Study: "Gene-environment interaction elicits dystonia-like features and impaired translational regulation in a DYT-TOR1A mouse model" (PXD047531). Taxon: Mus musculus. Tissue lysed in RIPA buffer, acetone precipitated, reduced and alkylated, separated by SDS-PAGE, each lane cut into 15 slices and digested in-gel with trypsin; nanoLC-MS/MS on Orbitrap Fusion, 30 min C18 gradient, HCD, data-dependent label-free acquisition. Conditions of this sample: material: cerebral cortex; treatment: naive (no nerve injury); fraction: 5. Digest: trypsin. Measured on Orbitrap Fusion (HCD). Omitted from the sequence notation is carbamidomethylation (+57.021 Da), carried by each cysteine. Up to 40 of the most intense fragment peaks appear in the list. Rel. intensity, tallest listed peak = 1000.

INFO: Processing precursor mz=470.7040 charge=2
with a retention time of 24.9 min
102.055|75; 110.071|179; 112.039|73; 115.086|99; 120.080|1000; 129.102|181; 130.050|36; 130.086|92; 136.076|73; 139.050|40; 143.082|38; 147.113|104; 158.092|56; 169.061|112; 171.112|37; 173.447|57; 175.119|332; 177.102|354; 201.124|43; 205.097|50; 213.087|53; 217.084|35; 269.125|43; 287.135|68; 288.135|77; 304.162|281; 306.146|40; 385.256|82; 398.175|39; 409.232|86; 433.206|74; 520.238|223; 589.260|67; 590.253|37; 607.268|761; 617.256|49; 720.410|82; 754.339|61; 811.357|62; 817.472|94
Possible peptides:
- [Acetyl]-SGFSSEER (0.99)
Mods: acetylation on the N-terminus
Error: +0.1 ppm
Matched intensity: 69%
Bonds covered: 7 of 7
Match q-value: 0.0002
Taxon: Mus musculus
Stretches of unproven order: none
Fragment annotation: 120.080 (immonium F); 607.268 (y5); 177.102 (internal-GF-CO); 175.119 (y1); 304.162 (y2); 520.238 (y4); 169.061 (b2-H2O); 102.055 (a1); 433.206 (y3); 287.135 (y2-NH3); 589.260 (y5-H2O); 811.357 (y7); 754.339 (y6); 158.092 (y1-NH3); 205.097 (internal-GF); 306.146 (a3); 130.050 (b1); 217.084 (internal-SE)